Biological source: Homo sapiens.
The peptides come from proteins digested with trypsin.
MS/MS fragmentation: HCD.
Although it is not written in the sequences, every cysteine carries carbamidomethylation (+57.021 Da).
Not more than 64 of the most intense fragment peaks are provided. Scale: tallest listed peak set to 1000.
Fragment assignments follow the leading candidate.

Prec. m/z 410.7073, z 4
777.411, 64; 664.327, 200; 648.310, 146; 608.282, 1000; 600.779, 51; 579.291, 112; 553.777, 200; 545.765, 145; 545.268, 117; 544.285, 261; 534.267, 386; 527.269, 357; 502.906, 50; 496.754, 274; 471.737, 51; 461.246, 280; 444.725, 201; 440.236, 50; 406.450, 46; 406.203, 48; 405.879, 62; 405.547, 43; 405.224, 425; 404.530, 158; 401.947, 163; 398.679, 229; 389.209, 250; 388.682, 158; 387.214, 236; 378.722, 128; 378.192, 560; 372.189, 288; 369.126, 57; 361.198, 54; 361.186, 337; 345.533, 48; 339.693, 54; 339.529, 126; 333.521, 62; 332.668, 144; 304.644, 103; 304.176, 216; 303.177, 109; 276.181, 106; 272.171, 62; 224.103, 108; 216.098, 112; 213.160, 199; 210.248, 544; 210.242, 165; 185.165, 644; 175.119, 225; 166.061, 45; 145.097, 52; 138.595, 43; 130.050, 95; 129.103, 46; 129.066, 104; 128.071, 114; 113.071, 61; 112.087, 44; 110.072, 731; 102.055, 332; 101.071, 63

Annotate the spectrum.
110.072 is imm H; 405.224 is b3; 534.267 is b4; 527.269 is y4; 102.055 is imm E; 496.754 is y8(2+); 389.209 is y6(2+); 387.214 is b3-18; 175.119 is y1; 304.176 is b2; 444.725 is y7-17(2+); 664.327 is y5; 553.777 is y9(2+); 648.310 is b5; 545.765 is y9-17(2+) isotope; 332.668 is y5(2+); 545.268 is y9-17(2+); 303.177 is y2; 276.181 is a2; 777.411 is y6; 101.071 is imm Q; 440.236 is y3; 406.203 is prec-18(4+); 406.450 is prec-17(4+); 112.087 is imm R-17

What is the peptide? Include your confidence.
{"RFTENSQLHSHQR": "good, 85%"}

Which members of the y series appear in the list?
y1, y2, y3, y4, y5, y6, y8 and y9.

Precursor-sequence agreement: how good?
The m/z should be 410.7067 in theory, so the error is +1.6 ppm.